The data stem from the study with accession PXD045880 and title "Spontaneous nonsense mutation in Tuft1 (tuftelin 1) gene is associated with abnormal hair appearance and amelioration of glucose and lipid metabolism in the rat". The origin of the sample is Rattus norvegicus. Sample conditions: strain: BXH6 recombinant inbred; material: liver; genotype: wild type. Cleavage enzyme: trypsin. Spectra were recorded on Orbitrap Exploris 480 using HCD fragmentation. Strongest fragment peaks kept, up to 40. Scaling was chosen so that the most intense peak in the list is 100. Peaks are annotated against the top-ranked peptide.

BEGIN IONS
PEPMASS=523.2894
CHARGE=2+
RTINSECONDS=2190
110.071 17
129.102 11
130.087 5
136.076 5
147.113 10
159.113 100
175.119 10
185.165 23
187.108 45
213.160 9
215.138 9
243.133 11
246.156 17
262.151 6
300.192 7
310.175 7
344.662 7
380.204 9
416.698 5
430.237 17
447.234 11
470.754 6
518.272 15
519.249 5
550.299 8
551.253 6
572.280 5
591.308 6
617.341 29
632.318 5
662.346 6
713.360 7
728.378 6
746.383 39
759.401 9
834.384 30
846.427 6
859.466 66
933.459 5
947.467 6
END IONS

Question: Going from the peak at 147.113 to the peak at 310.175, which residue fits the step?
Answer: The difference is 163.062, which corresponds to tyrosine (Y), residue mass 163.063.

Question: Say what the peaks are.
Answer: 110.071 [H immonium]; 129.102 [y1-H2O]; 130.087 [y1-NH3]; 136.076 [Y immonium]; 147.113 [y1]; 159.113 [a2]; 185.165 [internal VL-CO]; 187.108 [b2]; 213.160 [internal VL]; 215.138 [internal LE-CO]; 243.133 [internal LE]; 300.192 [b3]; 310.175 [y2]; 430.237 [y7 2+]; 447.234 [y3]; 518.272 [y4]; 617.341 [y5]; 728.378 [y6-H2O]; 746.383 [y6]; 859.466 [y7]

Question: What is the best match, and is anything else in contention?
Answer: SVLEVAHYK
Confidence in the match: 99%

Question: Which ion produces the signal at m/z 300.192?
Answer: m/z 300.192: b3, the first 3 residues (SVL), charge 1+.